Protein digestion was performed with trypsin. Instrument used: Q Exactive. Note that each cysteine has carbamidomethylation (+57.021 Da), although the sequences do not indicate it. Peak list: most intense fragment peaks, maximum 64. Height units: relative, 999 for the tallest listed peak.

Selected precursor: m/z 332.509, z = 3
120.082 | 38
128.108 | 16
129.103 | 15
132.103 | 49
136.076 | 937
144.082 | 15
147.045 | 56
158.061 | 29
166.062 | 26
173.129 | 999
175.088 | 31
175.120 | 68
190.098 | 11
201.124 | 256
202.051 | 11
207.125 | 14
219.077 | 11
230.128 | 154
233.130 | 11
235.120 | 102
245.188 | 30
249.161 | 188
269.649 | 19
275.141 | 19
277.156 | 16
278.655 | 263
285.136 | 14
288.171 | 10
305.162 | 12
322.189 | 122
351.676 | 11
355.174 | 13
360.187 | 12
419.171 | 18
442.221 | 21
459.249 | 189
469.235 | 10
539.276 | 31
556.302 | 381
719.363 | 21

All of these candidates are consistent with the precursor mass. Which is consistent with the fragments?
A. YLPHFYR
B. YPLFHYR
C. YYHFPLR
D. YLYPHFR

D, which is YLYPHFR.

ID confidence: 0.99
Fragment ions:
- Imm-F, 120.082
- Imm-Y, 136.076
- y1, 175.120
- int(PH-CO), 207.125
- y3++, 230.128
- int(PH), 235.120
- a2, 249.161
- b2, 277.156
- y4++, 278.655
- int(HF), 285.136
- y2-NH3, 305.162
- y2, 322.189
- y5-NH3++, 351.676
- y5++, 360.187
- y3-NH3, 442.221
- y3, 459.249
- y4-NH3, 539.276
- y4, 556.302
- y5, 719.363